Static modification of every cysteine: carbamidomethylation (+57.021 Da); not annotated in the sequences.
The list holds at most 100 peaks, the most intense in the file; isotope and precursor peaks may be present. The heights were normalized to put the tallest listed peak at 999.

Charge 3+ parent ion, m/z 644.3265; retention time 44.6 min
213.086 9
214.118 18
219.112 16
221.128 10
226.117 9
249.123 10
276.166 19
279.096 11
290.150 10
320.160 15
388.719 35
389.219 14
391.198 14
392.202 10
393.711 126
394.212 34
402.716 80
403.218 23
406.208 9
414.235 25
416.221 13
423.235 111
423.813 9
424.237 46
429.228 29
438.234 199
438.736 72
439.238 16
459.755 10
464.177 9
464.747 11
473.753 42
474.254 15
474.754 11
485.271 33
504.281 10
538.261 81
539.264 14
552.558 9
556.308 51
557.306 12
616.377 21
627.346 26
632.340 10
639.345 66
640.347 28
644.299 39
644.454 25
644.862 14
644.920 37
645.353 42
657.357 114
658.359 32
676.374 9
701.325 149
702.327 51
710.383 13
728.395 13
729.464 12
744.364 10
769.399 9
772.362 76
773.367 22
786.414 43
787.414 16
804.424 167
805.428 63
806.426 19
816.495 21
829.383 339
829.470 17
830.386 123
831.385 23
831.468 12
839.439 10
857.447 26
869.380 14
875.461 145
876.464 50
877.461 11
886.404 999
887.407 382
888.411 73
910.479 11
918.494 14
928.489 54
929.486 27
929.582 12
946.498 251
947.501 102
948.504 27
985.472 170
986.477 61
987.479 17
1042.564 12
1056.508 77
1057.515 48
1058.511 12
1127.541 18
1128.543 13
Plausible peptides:
1. GTDYKSPHGLPLDFLDR (prob. 60%)
Annotation: 886.404 b8, 887.407 b8 13C, 438.234 y7++, 875.461 y7, 1056.508 b10, 888.411 b8 13C2, 438.736 y7++ 13C, 876.464 y7 13C, 1057.515 b10 13C, 429.228 y7-H2O++, 857.447 y7-H2O, 439.238 y7++ 13C2, 869.380 b8-NH3, 1058.511 b10 13C2, 877.461 y7 13C2

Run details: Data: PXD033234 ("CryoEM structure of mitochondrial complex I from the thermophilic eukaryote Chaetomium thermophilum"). The biological source of the sample is Thermochaetoides thermophila. Experimental condition: material: purified mitochondrial complex I. The proteins underwent trypsin digestion. Instrument and fragmentation method: Orbitrap Fusion Lumos, HCD.